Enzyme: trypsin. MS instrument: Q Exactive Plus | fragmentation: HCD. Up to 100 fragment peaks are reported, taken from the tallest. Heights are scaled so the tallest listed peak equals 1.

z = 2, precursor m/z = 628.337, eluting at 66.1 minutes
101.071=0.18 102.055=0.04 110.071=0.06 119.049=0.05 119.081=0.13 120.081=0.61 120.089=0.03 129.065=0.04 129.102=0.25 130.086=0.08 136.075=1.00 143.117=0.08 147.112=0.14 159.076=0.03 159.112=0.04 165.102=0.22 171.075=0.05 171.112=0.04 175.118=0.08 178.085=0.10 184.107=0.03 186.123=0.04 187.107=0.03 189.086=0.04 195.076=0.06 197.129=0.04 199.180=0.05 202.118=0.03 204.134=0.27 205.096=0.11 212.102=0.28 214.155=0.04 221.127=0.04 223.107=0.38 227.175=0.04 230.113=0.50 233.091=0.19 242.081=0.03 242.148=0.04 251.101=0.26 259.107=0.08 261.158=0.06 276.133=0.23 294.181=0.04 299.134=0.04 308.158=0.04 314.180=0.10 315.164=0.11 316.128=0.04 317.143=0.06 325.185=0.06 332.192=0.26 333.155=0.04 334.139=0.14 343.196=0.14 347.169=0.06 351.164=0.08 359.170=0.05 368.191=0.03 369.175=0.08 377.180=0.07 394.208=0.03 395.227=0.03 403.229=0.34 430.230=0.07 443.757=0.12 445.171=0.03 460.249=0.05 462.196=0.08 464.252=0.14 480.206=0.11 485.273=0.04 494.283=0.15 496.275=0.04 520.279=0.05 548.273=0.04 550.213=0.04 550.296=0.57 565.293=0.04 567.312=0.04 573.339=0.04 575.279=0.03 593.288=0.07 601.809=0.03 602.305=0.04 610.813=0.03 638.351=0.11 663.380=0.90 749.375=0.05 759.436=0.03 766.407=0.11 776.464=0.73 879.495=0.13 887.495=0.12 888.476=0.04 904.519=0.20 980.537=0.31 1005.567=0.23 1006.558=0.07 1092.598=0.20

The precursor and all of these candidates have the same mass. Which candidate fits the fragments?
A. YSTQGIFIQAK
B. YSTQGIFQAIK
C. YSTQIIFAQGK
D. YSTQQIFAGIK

Answer: C
Ion matches (b and y): 7 for A, 7 for B, 13 for C and 7 for D.

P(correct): 0.99
Ion assignments: 101.07 [imm(Q)]; 120.08 [imm(F)]; 129.10 [y_1-H2O]; 130.09 [y_1-NH3]; 136.08 [imm(Y)]; 147.11 [y_1]; 171.08 [int(ST-H2O)]; 186.12 [y_2-H2O]; 187.11 [y_2-NH3]; 189.09 [int(ST)]; 199.18 [int(II-CO)]; 202.12 [int(TQ-CO)]; 204.13 [y_2]; 212.10 [int(TQ-H2O)]; 214.16 [int(QI-CO)]; 223.11 [a_2]; 227.18 [int(II)]; 230.11 [int(TQ)]; 233.09 [b_2-H2O]; 242.15 [int(QI)]; 251.10 [b_2]; 261.16 [int(IF)]; 299.13 [int(STQ-H2O)]; 314.18 [y_3-H2O]; 315.16 [y_3-NH3]; 317.14 [int(STQ)]; 325.19 [int(TQI-H2O)]; 332.19 [y_3]; 334.14 [b_3-H2O]; 343.20 [int(TQI)]; 347.17 [int(FAQ)]; 403.23 [y_4]; 430.23 [int(STQI)]; 462.20 [b_4-H2O]; 480.21 [b_4]; 494.28 [y_9-H2O++]; 550.30 [y_5]; 565.29 [a_5]; 575.28 [b_5-H2O]; 593.29 [b_5]; 663.38 [y_6]; 759.44 [y_7-NH3]; 776.46 [y_7]; 887.50 [y_8-NH3]; 904.52 [y_8]; 1005.57 [y_9]; 1092.60 [y_10]